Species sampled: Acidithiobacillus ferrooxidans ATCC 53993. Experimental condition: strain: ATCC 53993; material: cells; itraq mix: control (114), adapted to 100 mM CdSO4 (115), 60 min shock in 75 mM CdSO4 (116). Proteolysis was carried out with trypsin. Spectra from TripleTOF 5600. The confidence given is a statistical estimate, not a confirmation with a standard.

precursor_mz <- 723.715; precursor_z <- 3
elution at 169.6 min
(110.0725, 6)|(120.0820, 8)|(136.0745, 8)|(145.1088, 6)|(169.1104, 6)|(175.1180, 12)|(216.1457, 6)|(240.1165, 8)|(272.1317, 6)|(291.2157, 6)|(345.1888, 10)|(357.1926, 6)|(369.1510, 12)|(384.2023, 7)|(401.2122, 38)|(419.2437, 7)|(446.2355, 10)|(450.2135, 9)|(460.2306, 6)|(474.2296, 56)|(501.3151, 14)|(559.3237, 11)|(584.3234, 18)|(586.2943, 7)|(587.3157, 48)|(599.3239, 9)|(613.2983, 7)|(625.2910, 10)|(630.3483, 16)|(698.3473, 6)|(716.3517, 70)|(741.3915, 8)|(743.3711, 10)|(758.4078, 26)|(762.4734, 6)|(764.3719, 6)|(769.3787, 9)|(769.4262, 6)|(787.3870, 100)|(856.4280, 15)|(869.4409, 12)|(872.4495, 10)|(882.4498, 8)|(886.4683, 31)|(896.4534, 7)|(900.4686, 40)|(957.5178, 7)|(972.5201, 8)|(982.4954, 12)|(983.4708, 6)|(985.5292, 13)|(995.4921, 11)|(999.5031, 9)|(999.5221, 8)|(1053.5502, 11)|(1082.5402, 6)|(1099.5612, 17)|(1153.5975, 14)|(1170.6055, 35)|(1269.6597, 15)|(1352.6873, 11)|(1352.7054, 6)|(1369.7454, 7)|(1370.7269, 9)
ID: [iTRAQ4plex]-AEEIEALVANVQQEVLNR, confident, 99%
Calculated mass: 2168.1559 Da; Intensity explained: 64%
Peak labels: b6 (787.3870), b5 (716.3517), b3 (474.2296), b4 (587.3157), b7 (900.4686), y10 (1170.6055), y7 (886.4683), y6 (758.4078), y9 (1099.5612), y5 (630.3483), y11 (1269.6597), y10-NH3 (1153.5975), y4 (501.3151), y8 (985.5292), y7-NH3 (869.4409), y1 (175.1180), a3 (446.2355), b2 (345.1888), b6-H2O (769.3787), b8 (999.5221), b7-H2O (882.4498), y6-NH3 (741.3915), y2-NH3 (272.1317), y9-NH3 (1082.5402), b1 (216.1457), whole tag (145.1088), b5-H2O (698.3473)